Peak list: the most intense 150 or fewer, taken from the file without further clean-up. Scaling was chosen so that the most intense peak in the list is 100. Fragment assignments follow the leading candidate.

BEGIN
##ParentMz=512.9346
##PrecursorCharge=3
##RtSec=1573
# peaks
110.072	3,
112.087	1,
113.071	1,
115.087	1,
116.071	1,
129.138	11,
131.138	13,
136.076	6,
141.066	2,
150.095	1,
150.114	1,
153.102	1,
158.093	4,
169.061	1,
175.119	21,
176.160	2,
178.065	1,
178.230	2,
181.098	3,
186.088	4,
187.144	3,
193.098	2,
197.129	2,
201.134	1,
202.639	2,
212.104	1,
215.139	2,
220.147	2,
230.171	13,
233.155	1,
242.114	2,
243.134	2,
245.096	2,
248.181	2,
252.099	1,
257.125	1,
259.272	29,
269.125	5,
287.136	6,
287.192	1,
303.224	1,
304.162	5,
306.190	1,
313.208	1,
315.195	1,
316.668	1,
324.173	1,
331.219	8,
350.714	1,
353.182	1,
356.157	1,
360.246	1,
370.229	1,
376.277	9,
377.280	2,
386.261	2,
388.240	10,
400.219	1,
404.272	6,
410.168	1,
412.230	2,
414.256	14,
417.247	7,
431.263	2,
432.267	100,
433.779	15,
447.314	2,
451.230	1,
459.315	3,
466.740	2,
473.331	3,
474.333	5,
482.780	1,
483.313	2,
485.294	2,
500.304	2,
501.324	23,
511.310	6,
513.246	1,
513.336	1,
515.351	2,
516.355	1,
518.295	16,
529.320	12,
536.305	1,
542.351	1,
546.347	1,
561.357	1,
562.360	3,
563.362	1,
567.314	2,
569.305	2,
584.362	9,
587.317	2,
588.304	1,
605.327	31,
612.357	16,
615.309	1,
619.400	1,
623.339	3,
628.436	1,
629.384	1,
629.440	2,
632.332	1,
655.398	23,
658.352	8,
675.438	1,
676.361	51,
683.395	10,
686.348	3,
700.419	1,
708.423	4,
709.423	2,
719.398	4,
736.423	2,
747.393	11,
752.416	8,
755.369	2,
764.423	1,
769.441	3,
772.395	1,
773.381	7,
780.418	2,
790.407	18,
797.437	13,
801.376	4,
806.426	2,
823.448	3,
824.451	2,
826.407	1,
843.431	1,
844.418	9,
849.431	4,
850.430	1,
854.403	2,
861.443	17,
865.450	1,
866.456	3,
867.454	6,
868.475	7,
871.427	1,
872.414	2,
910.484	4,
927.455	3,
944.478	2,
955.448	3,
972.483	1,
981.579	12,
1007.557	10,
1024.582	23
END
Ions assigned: 175.12 (y1 +R); 304.16 (y2 +E); 417.25 (y3 +I); 518.30 (y4 +T); 605.33 (y5 +S); 790.41 (y7 +NA); 331.22 (b1 +(tmt)-T); 432.27 (b2 +T); 529.32 (b3 +P); 676.36 (b4 +M(ox)); 747.39 (b5 +A); 861.44 (b6 +N); 158.09 (y1-NH3); 287.14 (y2-NH3); 400.22 (y3-NH3); 587.32 (y5-H2O); 588.30 (y5-NH3); 772.40 (y7-H2O); 773.38 (y7-NH3); 944.48 (y9-CH4SO); 414.26 (b2-H2O); 511.31 (b3-H2O); 612.36 (b4-CH4SO); 683.40 (b5-CH4SO); 797.44 (b6-CH4SO); 843.43 (b6-H2O); 868.48 (b7-CH4SO); 303.22 (a1); 404.27 (a2); 501.32 (a3); 719.40 (a5); 186.09 (int(AN)); 187.14 (int(TI-CO)); 197.13 (int(TI-H2O)); 215.14 (int(TI)); 243.13 (int(IE)); 245.10 (int(PM(ox))); 257.13 (int(ANA)); 112.09 (immonium R-NH3); 230.17 (intact tag); 129.14 (tag reporter); 131.14 (tag reporter)
Possible sequences: {"(tmt)-TTPM(ox)ANASTIER": 0.99}
PTMs: a TMT 6/10/11-plex tag on the N-terminus and oxidation on M4
Error: +0.2 ppm
Matched intensity: 58%
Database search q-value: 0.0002
Protein match: Large ribosomal subunit protein uL13 (rplM, P70974)
Organism: Bacillus subtilis
Neutral mass: 1535.782 Da
Residues the ladder does not order: none

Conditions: The sample was prepared from Bacillus subtilis PY79. Conditions of this sample: strain: PY79; material: mature spores; extract: high pH reversed-phase peptide fraction; fraction: 2. The proteins were cleaved with trypsin. Measurements were performed with Orbitrap Fusion as the instrument.